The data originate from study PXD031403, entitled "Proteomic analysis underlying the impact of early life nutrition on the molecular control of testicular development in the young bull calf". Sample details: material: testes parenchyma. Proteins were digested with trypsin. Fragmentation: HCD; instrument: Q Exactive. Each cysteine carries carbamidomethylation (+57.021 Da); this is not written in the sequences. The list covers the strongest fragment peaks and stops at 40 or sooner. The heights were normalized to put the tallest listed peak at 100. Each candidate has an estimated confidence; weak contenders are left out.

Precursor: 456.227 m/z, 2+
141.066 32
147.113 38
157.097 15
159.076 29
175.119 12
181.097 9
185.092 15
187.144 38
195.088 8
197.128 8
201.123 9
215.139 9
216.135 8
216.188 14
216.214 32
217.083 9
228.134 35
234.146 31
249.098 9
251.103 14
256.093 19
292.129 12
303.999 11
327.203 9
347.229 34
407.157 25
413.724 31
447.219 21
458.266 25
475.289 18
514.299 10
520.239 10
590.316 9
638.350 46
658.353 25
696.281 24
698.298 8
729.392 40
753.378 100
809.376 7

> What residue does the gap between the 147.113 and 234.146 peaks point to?
The observed gap, 87.033, agrees with the residue mass of serine (S), 87.032.

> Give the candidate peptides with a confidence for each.
GTDYQLSK
Est. probability: 99%

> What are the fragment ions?
147.113 [y1], 234.146 [y2], 347.229 [y3], 475.289 [y4], 638.350 [y5], 753.378 [y6], 159.076 [b2], 216.135 [y2-H2O], 458.266 [y4-NH3], 141.066 [b2-H2O], 256.093 [b3-H2O], 447.219 [precursor-H2O++], 201.123 [int. LS], 217.083 [int. TD], 292.129 [int. YQ], 407.157 [int. DYQ], 520.239 [int. DYQL]